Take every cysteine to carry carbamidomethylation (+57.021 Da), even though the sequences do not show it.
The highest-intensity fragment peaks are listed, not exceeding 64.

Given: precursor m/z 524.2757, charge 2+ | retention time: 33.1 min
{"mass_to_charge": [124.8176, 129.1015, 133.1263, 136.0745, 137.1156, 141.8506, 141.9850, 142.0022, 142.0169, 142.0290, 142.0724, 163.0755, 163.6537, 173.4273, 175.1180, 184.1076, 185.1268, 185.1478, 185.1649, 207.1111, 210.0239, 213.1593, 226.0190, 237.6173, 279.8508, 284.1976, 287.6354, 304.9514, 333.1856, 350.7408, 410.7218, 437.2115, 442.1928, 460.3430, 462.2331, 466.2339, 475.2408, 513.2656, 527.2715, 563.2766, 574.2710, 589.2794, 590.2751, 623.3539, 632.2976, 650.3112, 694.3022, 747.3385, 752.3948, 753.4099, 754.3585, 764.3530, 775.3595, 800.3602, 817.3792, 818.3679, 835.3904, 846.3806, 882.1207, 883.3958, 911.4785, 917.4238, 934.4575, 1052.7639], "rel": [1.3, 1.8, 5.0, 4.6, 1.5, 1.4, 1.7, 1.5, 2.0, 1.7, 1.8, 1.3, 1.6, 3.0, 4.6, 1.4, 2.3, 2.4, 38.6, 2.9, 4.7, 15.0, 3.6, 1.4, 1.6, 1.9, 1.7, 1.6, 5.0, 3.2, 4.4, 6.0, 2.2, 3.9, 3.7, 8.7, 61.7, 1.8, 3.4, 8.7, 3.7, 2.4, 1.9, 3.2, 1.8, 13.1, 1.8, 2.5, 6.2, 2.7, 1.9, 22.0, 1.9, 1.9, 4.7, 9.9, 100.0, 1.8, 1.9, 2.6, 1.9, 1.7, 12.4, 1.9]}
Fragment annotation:
y1 175.1180
a2 185.1649
b2 213.1593
b3 284.1976
y3 333.1856
y4 462.2331
y5 563.2766
y6-H2O 632.2976
y6 650.3112
y7 764.3530
y8-H2O 817.3792
y8-NH3 818.3679
y8 835.3904
y9-NH3 917.4238
y9 934.4575
Best candidate: IVANSTEASR
Assignment confidence: 0.99
Mods: none; Monoisotopic mass: 1046.5356 Da; Intensity explained: 56%; Cleavages seen: 8 of 9; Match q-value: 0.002; Measured neutral mass: 1046.537 Da

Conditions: Protein digestion was performed with trypsin. Setup: Orbitrap Fusion, HCD.